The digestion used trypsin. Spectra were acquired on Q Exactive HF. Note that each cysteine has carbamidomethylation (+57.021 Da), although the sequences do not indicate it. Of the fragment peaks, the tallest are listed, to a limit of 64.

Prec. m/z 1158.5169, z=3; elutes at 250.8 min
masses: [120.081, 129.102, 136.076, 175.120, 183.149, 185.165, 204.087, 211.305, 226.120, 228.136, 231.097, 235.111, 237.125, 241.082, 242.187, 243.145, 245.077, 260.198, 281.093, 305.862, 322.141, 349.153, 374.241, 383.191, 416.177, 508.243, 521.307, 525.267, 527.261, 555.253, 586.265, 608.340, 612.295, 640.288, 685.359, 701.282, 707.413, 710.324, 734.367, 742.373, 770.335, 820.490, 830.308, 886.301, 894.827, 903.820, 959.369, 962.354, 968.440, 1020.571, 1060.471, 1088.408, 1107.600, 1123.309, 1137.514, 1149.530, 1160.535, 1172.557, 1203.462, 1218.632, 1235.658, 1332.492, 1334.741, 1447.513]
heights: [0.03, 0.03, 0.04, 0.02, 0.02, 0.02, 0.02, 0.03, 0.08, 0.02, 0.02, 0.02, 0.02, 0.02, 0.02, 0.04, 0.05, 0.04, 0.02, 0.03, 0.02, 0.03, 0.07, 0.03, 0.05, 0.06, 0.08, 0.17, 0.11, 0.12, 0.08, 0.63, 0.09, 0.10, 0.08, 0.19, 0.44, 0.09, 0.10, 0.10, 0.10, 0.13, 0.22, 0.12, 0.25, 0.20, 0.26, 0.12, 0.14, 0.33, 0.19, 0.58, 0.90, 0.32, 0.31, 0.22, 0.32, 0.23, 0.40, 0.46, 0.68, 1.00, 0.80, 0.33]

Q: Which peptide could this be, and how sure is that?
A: {"RQEGDDEEEDEDEETYGLVQSAEIVSFNKL": 0.99}

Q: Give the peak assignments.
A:
imm. F: 120.081
imm. Y: 136.076
internal VQ: 228.136
internal ET: 231.097
y2-18: 242.187
internal NK: 243.145
internal DE: 245.077
y2: 260.198
internal TYG: 322.141
internal SFN: 349.153
y3: 374.241
internal QSAE: 416.177
y4: 521.307
b5: 586.265
y5: 608.340
b6: 701.282
y6: 707.413
y7: 820.490
b15-18^2: 894.827
b15^2: 903.820
b8: 959.369
y9: 1020.571
b9: 1088.408
y10: 1107.600
b10: 1203.462
y11-17: 1218.632
y11: 1235.658
b11: 1332.492
y12: 1334.741
b12: 1447.513

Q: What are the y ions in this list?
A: y2, y3, y4, y5, y6, y7, y9, y10, y11 and y12.

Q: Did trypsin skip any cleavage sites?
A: Missed cleavage count: 2; located after R1 and K29.

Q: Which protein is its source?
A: EF-1 guanine nucleotide exchange domain-containing protein (TGVEG_226410, V4YX16, Toxoplasma gondii), residues 320 to 349 (shared; other genes: 1).

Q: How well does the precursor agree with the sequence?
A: Expected m/z 1158.5165; deviation +0.3 ppm.